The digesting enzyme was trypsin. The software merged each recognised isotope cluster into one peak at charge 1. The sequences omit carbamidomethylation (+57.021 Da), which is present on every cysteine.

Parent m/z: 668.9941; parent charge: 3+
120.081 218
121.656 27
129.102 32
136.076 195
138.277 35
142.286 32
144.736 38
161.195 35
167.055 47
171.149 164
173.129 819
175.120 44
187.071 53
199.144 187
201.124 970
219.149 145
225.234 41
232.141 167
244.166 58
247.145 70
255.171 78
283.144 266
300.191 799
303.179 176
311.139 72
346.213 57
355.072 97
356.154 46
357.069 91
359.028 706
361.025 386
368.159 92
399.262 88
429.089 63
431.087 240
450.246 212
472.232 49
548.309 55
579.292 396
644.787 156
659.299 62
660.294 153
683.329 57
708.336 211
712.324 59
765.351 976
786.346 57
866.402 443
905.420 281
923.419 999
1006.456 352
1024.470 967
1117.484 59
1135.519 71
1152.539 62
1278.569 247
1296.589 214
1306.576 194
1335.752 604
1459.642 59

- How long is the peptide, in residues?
  Residues: 19.

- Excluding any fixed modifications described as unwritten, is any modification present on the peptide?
  No, nothing to report.

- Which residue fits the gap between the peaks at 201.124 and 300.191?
  The spacing comes out at 99.067. That corresponds to valine (V), residue mass 99.068.

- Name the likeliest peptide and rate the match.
  SLVVFYGSQTGTGEEFAGR (99%)

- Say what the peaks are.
  120.08 Imm-F | 136.08 Imm-Y | 171.15 int. VV-CO | 173.13 a(2) | 175.12 y(1) | 187.07 int. GE | 199.14 int. VV | 201.12 b(2) | 219.15 int. VF-CO | 232.14 y(2) | 247.15 int. VF | 283.14 int. FY-CO | 300.19 b(3) | 303.18 y(3) | 311.14 int. FY | 346.21 int. VVF | 368.16 int. FYG | 399.26 b(4) | 450.25 y(4) | 579.29 y(5) | 708.34 y(6) | 765.35 y(7) | 866.40 y(8) | 905.42 y(9)-H2O | 923.42 y(9) | 1006.46 y(10)-H2O | 1024.47 y(10) | 1135.52 y(11)-NH3 | 1152.54 y(11) | 1278.57 y(13)-H2O | 1296.59 y(13) | 1459.64 y(14)

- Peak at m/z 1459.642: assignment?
  m/z 1459.642: y(14), the last 14 residues (YGSQTGTGEEFAGR), charge 1+.

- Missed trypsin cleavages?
  No missed sites.

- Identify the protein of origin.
  NADPH--cytochrome P450 reductase (LOC118266656, A0A9R0EID6, Spodoptera frugiperda), residues 90 to 108; it is shared, with other genes numbering 2.